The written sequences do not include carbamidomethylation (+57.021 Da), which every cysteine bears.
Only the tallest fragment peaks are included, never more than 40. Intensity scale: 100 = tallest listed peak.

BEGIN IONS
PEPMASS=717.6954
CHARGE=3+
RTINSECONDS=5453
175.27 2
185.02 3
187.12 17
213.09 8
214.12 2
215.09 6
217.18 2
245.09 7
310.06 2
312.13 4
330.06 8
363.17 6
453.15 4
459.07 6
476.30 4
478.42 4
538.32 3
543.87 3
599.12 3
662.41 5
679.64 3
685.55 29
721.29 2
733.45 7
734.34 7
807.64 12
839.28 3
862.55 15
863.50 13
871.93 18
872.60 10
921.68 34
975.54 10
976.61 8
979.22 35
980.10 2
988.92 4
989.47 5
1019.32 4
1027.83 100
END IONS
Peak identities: 175.27 -> y1 +R | 453.15 -> y3 +YD | 839.28 -> y6 +CIL | 599.12 -> y9++ +PFL | 807.64 -> y12++ +FNR | 871.93 -> y13++ +E | 921.68 -> y14++ +V | 979.22 -> y15++ +D | 1027.83 -> y16++ +P | 310.06 -> b3 +PPD | 538.32 -> b5 +VE | 478.42 -> b8++ +FNR | 988.92 -> b16++ | 662.41 -> y5-NH3 | 685.55 -> y16+++ or b6
Shortlist:
* PPDVEFNRPFLCILYDR - 0.99
Intensity explained: 61% | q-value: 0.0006 | Protein: Alpha-1-antiproteinase (SERPINA1, P34955) | Residues: 383-399 | Species: Bos taurus | Order not shown by the fragments: F6-R8, P9-L11, C12-L14, Y15-D16

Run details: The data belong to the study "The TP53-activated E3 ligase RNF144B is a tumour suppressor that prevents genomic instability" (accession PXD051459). The sample material stems from Mus musculus. Sample conditions: material: oncogene-expressing (E1A, HRas G12V) mouse embryonic fibroblasts; genotype: control shRNA (Renilla); medium: DMEM with 10% FBS. The proteins were cleaved with trypsin. Measured on Orbitrap Eclipse (HCD). Fragment masses are of low resolution, good to about 0.5 m/z.